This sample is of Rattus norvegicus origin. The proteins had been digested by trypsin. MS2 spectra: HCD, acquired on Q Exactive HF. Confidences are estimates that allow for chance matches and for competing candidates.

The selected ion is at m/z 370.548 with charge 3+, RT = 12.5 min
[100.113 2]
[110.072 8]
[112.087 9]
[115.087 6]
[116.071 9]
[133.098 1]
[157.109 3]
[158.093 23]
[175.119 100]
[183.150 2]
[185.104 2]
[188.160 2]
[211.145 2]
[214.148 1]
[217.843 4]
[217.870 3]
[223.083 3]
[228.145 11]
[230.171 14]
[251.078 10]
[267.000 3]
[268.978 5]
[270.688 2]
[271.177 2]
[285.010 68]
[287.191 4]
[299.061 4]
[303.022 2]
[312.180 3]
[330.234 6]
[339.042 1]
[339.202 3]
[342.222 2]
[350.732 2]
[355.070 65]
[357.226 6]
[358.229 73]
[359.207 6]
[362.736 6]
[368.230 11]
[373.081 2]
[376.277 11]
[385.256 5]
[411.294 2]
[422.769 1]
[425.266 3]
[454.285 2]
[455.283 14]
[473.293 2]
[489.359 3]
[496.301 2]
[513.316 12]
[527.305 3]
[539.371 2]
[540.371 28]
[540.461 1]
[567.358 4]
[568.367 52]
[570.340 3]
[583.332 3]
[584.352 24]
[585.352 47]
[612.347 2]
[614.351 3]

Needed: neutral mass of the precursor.
The calculation (m/z − 1.00728) × 3 returns 1108.622 Da.

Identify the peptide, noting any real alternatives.
[TMT6plex]-EPASALHR (prob. 0.98)

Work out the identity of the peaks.
175.119,y1
312.180,y2
425.266,y3
496.301,y4
583.332,y5
527.305,b3
157.109,y1-H2O
158.093,y1-NH3
110.072,immonium H
112.087,immonium R-NH3
230.171,tag ion

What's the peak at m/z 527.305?
m/z 527.305: b3, the first 3 residues (EPA), charge 1+.

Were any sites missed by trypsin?
Zero missed sites.